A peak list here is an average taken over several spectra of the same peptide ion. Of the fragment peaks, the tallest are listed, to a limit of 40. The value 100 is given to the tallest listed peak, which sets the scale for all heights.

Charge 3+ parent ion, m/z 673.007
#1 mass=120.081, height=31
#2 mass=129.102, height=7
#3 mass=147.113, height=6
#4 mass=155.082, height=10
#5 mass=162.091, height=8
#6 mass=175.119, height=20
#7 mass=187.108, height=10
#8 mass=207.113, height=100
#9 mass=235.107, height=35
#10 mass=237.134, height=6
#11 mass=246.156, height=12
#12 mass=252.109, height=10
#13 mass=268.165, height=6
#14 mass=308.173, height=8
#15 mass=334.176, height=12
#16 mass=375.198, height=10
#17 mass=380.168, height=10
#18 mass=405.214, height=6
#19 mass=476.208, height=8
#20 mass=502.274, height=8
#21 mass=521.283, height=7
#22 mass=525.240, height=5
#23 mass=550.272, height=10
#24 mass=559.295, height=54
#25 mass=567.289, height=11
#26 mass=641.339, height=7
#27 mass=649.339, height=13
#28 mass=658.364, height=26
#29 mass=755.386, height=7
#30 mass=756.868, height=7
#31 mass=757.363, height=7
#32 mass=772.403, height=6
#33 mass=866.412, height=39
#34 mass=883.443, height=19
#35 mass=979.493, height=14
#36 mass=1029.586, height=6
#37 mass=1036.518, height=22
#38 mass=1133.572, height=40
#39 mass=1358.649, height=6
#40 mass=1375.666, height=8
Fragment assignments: F immonium at 120.081; internal-PG at 155.082; y1+ at 175.119; a2+ at 207.113; b2+ at 235.107; internal-VH at 237.134; y2+ at 246.156; internal-PGL at 268.165; internal-AVH at 308.173; b3+ at 334.176; b4+ at 405.214; y4+ at 502.274; y5+ at 559.295; b6+ at 641.339; y6+ at 658.364; y13++ at 757.363; y16-NH3++ at 883.443
Rank 1: SFVAVHN[Methylthio]QPGLYVGQQAR
Chance of being right: 0.99
Monoisotopic mass: 2016.0000 Da; Backbone bonds with an ion: 10 of 17; Order not fixed by the main ion series: S1-F2, N7-Y12

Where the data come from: The sample under study is from Escherichia coli. Peptides were fragmented with HCD.